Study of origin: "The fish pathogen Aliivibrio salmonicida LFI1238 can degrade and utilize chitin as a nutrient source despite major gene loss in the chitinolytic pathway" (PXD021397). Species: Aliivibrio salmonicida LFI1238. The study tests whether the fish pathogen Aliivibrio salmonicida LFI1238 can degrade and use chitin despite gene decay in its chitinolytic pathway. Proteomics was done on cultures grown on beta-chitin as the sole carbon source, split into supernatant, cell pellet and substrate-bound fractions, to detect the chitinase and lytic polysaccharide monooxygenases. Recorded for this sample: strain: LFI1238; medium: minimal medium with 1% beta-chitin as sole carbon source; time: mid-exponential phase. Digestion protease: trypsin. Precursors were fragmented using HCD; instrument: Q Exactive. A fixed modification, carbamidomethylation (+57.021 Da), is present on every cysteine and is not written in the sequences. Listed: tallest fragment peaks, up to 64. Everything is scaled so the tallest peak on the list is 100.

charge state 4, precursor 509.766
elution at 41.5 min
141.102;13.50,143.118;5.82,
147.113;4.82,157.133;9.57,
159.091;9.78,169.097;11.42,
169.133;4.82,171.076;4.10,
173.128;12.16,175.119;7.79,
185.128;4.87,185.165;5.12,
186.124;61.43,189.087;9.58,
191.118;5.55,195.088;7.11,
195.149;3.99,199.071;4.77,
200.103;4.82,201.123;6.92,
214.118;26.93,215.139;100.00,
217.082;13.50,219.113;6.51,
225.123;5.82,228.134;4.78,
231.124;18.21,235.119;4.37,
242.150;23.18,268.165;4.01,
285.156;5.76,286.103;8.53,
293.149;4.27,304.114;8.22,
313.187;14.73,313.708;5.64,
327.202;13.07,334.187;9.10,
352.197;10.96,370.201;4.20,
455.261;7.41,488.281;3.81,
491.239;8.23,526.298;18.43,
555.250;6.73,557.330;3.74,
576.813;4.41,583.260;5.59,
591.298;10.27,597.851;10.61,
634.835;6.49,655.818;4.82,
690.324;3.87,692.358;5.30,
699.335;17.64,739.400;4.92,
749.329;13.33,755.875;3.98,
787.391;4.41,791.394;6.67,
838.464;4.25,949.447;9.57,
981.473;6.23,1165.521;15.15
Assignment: NVLQAISESIGHCFKHPV
Match probability: 99%
Elemental formula: C90H142N26O26S | Monoisotopic mass: 2035.0309 Da | Matched intensity: 66% | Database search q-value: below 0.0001 | Precursor neutral mass: 2035.035 Da | Stretches of unproven order: N1-V2, S9-I10, G11-H12, C13-K15, P17-V18
Ion assignments: internal-AI-CO 157.133, internal-IS-CO 173.128, internal-AI 185.128, a2+ 186.124, internal-SE-CO 189.087, internal-GH 195.088, internal-SE-H2O 199.071, internal-QA 200.103, internal-IS 201.123, b2+ 214.118, y2+ 215.139, internal-SE 217.082, internal-HP 235.119, internal-LQ 242.150, internal-SES-H2O 286.103, internal-SES 304.114, internal-LQA 313.187, b3+ 327.202, y3-H2O+ 334.187, y3+ 352.197, b4+ 455.261, y8++ 491.239, b5+ 526.298, y10++ 591.298, y11++ 655.818, y12-H2O++ 690.324, y12++ 699.335, y13++ 755.875, y6+ 787.391, y14++ 791.394, y8+ 981.473